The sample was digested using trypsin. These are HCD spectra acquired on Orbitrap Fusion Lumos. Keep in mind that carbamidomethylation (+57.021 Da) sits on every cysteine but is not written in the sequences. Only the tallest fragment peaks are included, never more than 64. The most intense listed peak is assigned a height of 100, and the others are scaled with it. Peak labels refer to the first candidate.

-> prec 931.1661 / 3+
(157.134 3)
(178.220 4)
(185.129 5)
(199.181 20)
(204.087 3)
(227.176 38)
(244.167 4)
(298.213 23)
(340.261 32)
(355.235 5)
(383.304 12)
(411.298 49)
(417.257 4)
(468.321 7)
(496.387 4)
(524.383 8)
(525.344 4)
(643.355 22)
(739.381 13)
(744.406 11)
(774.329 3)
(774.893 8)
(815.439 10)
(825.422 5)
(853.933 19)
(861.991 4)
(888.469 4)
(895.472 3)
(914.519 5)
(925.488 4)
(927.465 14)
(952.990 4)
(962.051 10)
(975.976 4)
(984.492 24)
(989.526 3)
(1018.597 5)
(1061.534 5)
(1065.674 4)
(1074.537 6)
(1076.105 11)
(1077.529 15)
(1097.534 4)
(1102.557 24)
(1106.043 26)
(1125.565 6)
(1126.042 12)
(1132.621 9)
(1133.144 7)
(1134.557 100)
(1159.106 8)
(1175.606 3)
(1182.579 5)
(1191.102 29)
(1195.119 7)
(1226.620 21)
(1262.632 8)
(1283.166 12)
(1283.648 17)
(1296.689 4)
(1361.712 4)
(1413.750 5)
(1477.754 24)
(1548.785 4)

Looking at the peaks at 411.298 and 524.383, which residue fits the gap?
Here the gap is 113.085, a match for leucine or isoleucine (L/I) with its residue mass of 113.084.

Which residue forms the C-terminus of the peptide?
Lysine (K)

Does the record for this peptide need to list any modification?
Reportable modification: yes; oxidation on M18.

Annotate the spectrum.
417.257  y3 +NRK
643.355  y5 +PE
744.406  y6 +T
815.439  y7 +A
914.519  y8 +V
1061.534  y9 +M[Oxidation]
1477.754  y13
739.381  y13++
1548.785  y14 +A
774.893  y14++
825.422  y15++ +T
853.933  y16++ +G
927.465  y17++ +F
984.492  y18++ +N
1077.529  y19++ +W
1106.043  y20++ +G
1134.557  y21++ +G
1191.102  y22++ +I
1226.620  y23++ +A
1283.166  y24++ +L
227.176  b2 +IL
340.261  b3 +L
411.298  b4 +A
524.383  b5 +I
1413.750  y13-CH4SO
895.472  y17-CH4SO++
975.976  y18-NH3++
1097.534  y20-NH3++
1102.557  y21-CH4SO++
1126.042  y21-NH3++
1182.579  y22-NH3++
199.181  a2
383.304  a4
496.387  a5
925.488  prec-NH3+++
157.134  internal-LA-CO
185.129  internal-LA
298.213  internal-LLA
355.235  internal-LAIG

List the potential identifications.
{"ILLAIGGWNFGTAPFTAM[Oxidation]VATPENRK": "near certain, 99%"}

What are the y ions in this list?
y3, y5, y6, y7, y8, y9, y13, y14, y15, y16, y17, y18, y19, y20, y21, y22, y23 and y24.

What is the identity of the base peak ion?
For m/z 1134.557, the assignment is y21++: the last 21 residues (GGWNFGTAPFTAMVATPENRK), charge 2+.

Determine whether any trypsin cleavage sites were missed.
After R25; 1 in total.